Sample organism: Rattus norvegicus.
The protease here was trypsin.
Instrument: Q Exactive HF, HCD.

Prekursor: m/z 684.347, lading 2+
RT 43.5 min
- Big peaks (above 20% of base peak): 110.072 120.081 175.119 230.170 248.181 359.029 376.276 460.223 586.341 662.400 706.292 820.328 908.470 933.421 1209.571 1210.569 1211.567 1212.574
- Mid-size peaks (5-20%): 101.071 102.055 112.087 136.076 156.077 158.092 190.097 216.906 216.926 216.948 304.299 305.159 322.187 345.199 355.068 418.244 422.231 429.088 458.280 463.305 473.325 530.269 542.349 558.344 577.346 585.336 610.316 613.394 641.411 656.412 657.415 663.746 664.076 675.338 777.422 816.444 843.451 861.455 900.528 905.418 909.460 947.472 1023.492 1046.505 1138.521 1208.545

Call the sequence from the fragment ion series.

The 2+ precursor at m/z 684.347 corresponds to a neutral mass of 1366.679 Da.

y ladder as read from the C-terminus, with water plus a proton (19.018) as the base:
y1 175.119: +156.101 = R
y2 322.187: +147.068 = F
y? 662.400: +340.213 = an unresolved gap
y? 777.422: +115.022 = D
y? 908.470: +131.048 = M
y? 1023.492: +115.022 = D
Delta (MH+ - last y): 344.19 = D with the terminal +229.16

Take a proton (1.007) as the start and read the b series from the N-terminus:
b1 345.199: +344.192 = D with the terminal +229.16
b2 460.223: +115.024 = D
b4 706.292: +246.069 = possibly D + M
b? 820.328: +114.036 = a mass that would fit N, or G + G
b? 933.421: +113.093 = L/I
b? 1046.505: +113.084 = L/I
Last b ion to MH+ minus water: 303.17 = possibly F + R

From these steps alone: (tmt)-DDMD{114.036}LLFR. Each L may be isoleucine.

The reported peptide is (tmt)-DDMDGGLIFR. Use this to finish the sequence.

Gap 114.036 -> GG (114.043)
The whole peptide comes to 1366.675 Da, against 1366.679 measured.

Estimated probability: 99%
Peaks accounted for:
112.09 Imm-R-NH3
120.08 Imm-F
158.09 y1-NH3
175.12 y1
230.17 whole tag
305.16 y2-NH3
322.19 y2
345.20 b1
418.24 y3-NH3
460.22 b2
662.40 y6
675.34 precursor-H2O 2+
706.29 b4
777.42 y7
820.33 b6
908.47 y8
933.42 b7
1023.49 y9
1046.51 b8